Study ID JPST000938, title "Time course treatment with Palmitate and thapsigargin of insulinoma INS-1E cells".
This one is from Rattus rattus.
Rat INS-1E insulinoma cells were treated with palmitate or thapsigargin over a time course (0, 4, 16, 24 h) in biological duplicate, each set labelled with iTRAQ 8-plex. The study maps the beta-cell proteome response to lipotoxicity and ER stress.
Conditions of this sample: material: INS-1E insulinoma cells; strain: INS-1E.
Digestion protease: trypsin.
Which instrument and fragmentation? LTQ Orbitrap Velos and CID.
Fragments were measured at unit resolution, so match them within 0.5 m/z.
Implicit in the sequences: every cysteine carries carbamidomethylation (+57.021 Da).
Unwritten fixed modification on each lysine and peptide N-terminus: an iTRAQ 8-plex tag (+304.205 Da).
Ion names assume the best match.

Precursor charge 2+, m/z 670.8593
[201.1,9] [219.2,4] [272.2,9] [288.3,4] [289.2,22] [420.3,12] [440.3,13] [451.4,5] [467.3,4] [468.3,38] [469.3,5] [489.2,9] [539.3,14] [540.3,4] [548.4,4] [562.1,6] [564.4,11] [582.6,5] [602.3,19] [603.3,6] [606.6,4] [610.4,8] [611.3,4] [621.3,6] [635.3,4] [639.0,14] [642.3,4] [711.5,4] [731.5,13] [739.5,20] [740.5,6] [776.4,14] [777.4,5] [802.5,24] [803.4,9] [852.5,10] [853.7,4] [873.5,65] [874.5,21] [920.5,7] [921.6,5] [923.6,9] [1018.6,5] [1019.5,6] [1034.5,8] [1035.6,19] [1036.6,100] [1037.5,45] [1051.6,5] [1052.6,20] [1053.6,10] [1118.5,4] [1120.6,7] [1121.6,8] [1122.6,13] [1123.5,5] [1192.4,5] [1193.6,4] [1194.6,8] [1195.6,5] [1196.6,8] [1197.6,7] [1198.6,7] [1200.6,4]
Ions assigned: 873.5 -> y8 | 468.3 -> b1 | 802.5 -> y7 | 289.2 -> y2 | 874.5 -> y8 iso1 | 1052.6 -> b7 | 739.5 -> b4 | 602.3 -> y5 | 539.3 -> b2 | 731.5 -> y6 | 440.3 -> a1 | 1053.6 -> b7 iso1 | 852.5 -> b5 | 489.2 -> y4 | 923.6 -> b6 | 803.4 -> y7 iso1 | 272.2 -> y2-NH3 | 610.4 -> b3 | 1034.5 -> b7-H2O | 603.3 -> y5 iso1 | 740.5 -> b4 iso1 | 469.3 -> b1 iso1 | 711.5 -> a4 | 611.3 -> b3 iso1 | 853.7 -> b5 iso1 | 540.3 -> b2 iso1
Best hit: YAAEIAENR (0.99)
PTMs: only the fixed ones; Chemical formula: C51[13C]7H93N16[15N]O19; Theoretical neutral mass: 1339.7039 Da; Error: +0.1 ppm; Matched intensity: 49%; Bonds covered: 7 of 8; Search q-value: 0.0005; Precursor neutral mass: 1339.704 Da; Residues the ladder does not order: N8-R9